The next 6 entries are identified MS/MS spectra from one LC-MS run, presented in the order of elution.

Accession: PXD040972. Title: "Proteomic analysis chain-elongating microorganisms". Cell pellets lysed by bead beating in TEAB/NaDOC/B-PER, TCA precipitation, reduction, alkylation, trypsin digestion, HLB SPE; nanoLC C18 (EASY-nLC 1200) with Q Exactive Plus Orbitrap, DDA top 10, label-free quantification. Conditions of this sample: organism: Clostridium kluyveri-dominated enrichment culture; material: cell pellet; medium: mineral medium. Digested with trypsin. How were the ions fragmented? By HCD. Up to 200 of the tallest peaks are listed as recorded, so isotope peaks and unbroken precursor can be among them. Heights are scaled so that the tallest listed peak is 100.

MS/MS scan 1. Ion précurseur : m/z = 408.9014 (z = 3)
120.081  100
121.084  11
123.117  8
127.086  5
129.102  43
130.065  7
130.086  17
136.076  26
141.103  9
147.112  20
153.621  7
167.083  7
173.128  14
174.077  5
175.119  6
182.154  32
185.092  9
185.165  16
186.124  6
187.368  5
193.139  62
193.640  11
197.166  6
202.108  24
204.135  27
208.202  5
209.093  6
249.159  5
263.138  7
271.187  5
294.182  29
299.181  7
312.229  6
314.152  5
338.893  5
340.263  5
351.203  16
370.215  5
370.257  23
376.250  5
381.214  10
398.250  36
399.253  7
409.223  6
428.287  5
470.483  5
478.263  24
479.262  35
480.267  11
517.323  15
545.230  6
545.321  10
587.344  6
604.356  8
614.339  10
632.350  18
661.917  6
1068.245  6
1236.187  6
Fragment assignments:
120.081: imm F
121.084: imm F isotope
129.102: y_1-H2O
130.086: y_1-NH3
147.112: y_1
186.124: y_2-H2O
204.135: y_2
271.187: a_3
299.181: b_3
351.203: y_3
370.257: a_4
398.250: b_4
399.253: b_4 isotope
479.262: y_5
480.267: y_5 isotope
517.323: a_5
545.321: b_5
604.356: a_6
614.339: b_6-H2O
632.350: b_6
Top hit: RAAVFSIGAFGK isolated at M+1 (99%)
Elemental formula: C57H90N16O14 | Calculated monoisotopic mass: 1222.6822 Da | Intensity explained: 50% | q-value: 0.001 | Precursor neutral mass: 1223.682 Da (M+1 peak)

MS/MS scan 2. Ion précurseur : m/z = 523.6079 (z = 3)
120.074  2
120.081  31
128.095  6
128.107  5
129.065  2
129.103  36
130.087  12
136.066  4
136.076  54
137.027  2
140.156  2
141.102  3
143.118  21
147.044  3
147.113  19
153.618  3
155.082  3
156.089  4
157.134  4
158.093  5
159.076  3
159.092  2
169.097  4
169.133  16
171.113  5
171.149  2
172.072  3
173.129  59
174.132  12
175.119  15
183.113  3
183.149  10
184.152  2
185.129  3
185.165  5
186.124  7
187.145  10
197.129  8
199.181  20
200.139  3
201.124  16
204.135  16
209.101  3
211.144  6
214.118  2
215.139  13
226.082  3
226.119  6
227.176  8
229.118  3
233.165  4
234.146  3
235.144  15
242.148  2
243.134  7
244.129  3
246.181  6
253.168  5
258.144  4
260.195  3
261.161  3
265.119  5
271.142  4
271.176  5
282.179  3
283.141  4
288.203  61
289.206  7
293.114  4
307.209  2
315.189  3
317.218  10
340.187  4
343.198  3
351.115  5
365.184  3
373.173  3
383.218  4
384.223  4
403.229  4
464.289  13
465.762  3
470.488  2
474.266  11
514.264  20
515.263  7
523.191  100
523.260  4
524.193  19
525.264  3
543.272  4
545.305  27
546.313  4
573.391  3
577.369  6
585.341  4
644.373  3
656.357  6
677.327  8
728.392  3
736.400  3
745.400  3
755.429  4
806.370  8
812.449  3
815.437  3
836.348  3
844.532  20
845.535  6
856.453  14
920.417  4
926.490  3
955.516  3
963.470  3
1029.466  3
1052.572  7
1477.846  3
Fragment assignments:
120.081: imm F
129.103: y_1-H2O
130.087: y_1-NH3
136.076: imm Y
147.113: y_1
186.124: y_2-H2O
204.135: y_2
253.168: b_2-NH3
317.218: y_3
464.289: y_4
514.264: b_4
515.263: b_4 isotope
577.369: y_5
677.327: b_5
806.370: b_6
920.417: b_7
Top hit: LREDYENALFLGK isolated at M+1 (99%)
Elemental formula: C71H110N18O22 | Calculated monoisotopic mass: 1566.8042 Da | Intensity explained: 25% | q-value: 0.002 | Precursor neutral mass: 1567.802 Da (M+1 peak)

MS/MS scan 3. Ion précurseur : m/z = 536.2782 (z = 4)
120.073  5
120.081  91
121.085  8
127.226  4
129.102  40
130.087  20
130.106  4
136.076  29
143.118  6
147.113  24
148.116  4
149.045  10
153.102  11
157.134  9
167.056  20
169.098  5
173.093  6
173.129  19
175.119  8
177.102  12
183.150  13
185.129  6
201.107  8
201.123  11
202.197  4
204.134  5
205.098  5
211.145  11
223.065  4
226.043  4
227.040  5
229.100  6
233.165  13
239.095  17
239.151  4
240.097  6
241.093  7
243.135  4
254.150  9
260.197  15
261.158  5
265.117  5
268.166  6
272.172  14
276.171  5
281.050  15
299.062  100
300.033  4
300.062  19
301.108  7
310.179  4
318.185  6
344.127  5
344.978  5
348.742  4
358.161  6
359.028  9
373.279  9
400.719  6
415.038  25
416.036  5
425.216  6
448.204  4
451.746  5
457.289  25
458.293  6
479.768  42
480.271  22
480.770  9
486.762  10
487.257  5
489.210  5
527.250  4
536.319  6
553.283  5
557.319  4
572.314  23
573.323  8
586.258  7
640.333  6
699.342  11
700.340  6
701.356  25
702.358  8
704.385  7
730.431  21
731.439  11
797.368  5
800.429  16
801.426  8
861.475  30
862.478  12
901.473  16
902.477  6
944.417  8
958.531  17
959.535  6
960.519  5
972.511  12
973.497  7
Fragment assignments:
120.081: imm F
121.085: imm F isotope
136.076: imm Y
153.102: y_4+++
175.119: y_1
233.165: a_2
261.158: b_2
272.172: y_2
400.719: y_7++
457.289: y_4
458.293: y_4 isotope
486.762: y_9++
572.314: y_5
573.323: y_5 isotope
701.356: y_6
702.358: y_6 isotope
800.429: y_7
801.426: y_7 isotope
901.473: y_8
902.477: y_8 isotope
972.511: y_9
Top hit: IFKEN(+0.98)GYGFLATVEDGKPR (85%) or another sequence or form (15%)
Elemental formula: C98H148N24O30 | Calculated monoisotopic mass: 2141.0793 Da | Intensity explained: 29% | Precursor neutral mass: 2141.084 Da

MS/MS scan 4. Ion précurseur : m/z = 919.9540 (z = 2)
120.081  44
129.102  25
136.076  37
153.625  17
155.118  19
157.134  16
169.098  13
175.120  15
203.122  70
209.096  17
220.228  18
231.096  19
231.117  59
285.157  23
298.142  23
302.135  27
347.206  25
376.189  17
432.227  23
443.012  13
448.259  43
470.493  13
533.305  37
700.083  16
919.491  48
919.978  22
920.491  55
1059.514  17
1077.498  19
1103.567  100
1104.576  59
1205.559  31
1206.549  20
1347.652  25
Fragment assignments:
120.081: imm F
175.120: y_1
203.122: a_2
231.117: b_2
302.135: internal-DVS
347.206: y_3
376.189: internal-LFD
533.305: y_5
1077.498: b_10
1103.567: y_11
1104.576: y_11 isotope
1347.652: y_13
Top hit: VMLFDEPSTGLDVSATR isolated at M+1 (90%)
Elemental formula: C79H128N20O28S | Calculated monoisotopic mass: 1836.8928 Da | Intensity explained: 48% | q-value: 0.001 | Precursor neutral mass: 1837.893 Da (M+1 peak)

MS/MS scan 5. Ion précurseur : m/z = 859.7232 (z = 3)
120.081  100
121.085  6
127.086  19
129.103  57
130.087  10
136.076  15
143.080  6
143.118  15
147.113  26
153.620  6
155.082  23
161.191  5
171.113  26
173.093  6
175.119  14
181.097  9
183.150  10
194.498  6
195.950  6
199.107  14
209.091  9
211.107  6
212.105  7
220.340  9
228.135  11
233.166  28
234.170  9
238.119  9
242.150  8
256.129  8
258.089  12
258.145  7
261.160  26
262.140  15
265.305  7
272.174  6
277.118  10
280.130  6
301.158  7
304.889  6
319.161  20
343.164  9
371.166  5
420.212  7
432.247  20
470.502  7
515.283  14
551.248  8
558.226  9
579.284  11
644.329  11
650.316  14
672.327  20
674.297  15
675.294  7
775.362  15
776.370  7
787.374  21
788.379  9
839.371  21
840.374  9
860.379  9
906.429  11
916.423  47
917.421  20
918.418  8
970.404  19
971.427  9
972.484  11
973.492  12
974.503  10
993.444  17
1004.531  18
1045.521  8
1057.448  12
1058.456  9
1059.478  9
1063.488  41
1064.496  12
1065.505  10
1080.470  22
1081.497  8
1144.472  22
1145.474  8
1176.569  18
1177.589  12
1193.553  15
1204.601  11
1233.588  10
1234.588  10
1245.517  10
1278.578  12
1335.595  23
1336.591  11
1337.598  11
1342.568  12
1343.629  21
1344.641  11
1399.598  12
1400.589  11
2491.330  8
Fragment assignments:
120.081: imm F
121.085: imm F isotope
129.103: y_1-H2O
130.087: y_1-NH3
147.113: y_1
238.119: internal-GPT-H2O
242.150: internal-AGI
256.129: internal-GPT
262.140: y_2
319.161: y_3
343.164: internal-GPTS
432.247: y_4
515.283: y_5-CH4SO
579.284: y_5
644.329: y_6-CH4SO
674.297: b_6
675.294: b_6 isotope
775.362: y_7-CH4SO
776.370: y_7-CH4SO isotope
787.374: b_7
788.379: b_7 isotope
839.371: y_7
840.374: y_7 isotope
916.423: b_8
917.421: b_8 isotope
918.418: b_8 2nd isotope
970.404: y_8
971.427: y_18-NH3++
993.444: y_9-CH4SO
1057.448: y_9
1058.456: y_9 isotope
1063.488: b_9
1064.496: b_9 isotope
1065.505: b_9 2nd isotope
1080.470: y_10-CH4SO
1144.472: y_10
1145.474: y_10 isotope
1176.569: b_10
1233.588: b_11
1234.588: b_11 isotope
1245.517: y_11
1278.578: y_12-CH4SO
1335.595: y_13-CH4SO
1336.591: y_13-CH4SO isotope
1337.598: y_13-CH4SO 2nd isotope
1342.568: y_12
1399.598: y_13
Top hit: KC(+57.02)EQAGIEFIGPTSSMMEM(+15.99)LGDK isolated at M+2 (90%) or KC(+57.02)EQAGIEFIGPTSSMM(+15.99)EMLGDK isolated at M+2 (5%)
Elemental formula: C107H175N27O38S4 | Calculated monoisotopic mass: 2574.1474 Da | Intensity explained: 57% | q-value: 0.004 | Precursor neutral mass: 2576.148 Da (M+2 peak)

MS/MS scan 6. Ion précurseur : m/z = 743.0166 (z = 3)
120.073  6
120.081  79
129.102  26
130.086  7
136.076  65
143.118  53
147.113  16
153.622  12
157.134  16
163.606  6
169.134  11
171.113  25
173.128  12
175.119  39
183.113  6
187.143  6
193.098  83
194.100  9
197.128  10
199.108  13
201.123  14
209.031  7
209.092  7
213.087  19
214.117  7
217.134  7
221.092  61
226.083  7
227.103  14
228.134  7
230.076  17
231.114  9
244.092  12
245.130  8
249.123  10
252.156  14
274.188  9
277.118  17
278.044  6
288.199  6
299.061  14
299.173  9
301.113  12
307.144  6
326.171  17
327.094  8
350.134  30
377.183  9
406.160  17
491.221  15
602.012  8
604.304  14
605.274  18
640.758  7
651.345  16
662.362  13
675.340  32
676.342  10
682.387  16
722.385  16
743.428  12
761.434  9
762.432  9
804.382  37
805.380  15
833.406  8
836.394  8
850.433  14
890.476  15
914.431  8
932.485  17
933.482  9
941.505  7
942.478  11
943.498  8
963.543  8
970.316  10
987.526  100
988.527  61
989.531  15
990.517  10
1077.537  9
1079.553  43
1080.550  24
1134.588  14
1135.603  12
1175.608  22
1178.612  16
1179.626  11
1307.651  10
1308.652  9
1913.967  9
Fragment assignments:
120.081: imm F
143.118: a_2
171.113: b_2
175.119: y_1
299.173: internal-ALN
301.113: internal-AND
377.183: y_3
406.160: internal-EFE
491.221: y_4
604.304: y_5
675.340: y_6
676.342: y_6 isotope
804.382: y_7
805.380: y_7 isotope
932.485: y_8
933.482: y_8 isotope
1079.553: y_9
1080.550: y_9 isotope
1178.612: y_10
1179.626: y_10 isotope
1307.651: y_11
1308.652: y_11 isotope
Top hit: VANDNEFEEVFKEALNSDR isolated at M+1 (95%)
Elemental formula: C95H144N26O36 | Calculated monoisotopic mass: 2225.0237 Da | Intensity explained: 31% | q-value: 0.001 | Precursor neutral mass: 2226.028 Da (M+1 peak)